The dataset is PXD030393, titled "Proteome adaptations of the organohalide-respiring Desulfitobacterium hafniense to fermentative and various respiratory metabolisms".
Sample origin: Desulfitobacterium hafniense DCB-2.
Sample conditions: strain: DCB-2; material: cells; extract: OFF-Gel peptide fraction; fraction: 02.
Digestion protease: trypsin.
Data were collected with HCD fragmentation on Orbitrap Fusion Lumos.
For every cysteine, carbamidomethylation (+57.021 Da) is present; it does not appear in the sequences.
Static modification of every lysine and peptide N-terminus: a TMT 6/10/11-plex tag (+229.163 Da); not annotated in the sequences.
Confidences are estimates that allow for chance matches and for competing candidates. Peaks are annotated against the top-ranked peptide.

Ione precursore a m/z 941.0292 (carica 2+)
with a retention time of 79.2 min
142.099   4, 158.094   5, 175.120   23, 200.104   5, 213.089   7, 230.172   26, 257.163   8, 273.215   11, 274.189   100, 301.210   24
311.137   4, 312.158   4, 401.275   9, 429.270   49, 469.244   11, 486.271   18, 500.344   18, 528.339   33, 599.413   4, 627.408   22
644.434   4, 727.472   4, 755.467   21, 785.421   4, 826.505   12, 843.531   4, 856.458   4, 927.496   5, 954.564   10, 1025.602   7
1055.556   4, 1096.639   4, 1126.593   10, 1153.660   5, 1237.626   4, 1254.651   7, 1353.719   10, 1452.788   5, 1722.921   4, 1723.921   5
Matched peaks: y1 at 175.120, y2 at 274.189, y4 at 486.271, y7 at 785.421, y8 at 856.458, y9 at 927.496, y10 at 1055.556, y11 at 1126.593, y12 at 1254.651, y13 at 1353.719, y14 at 1452.788, b1 at 301.210, b2 at 429.270, b3 at 528.339, b4 at 627.408, b5 at 755.467, b6 at 826.505, b7 at 954.564, b8 at 1025.602, b9 at 1096.639, b10 at 1153.660, y1-17 at 158.094, y2-17 at 257.163, y4-17 at 469.244, y12-17 at 1237.626, a1 at 273.215, a2 at 401.275, a3 at 500.344, a4 at 599.413, a5 at 727.472, internal QA at 200.104, internal PD at 213.089, internal PDV at 312.158, tag ion at 230.172
Assignment: AQVVQAQAAGLEPDVR, probability 0.99
PTMs: only the fixed ones
Molecular formula: C78[13C]4H138N23[15N]O26
Calculated monoisotopic mass: 1880.0319 Da
Share of listed intensity explained: 95%
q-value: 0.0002
Protein match: Cobyric acid synthase (cobQ, B8G242)
Protein positions: 63-78
Protein's organism: Desulfitobacterium hafniense
Neutral mass: 1880.044 Da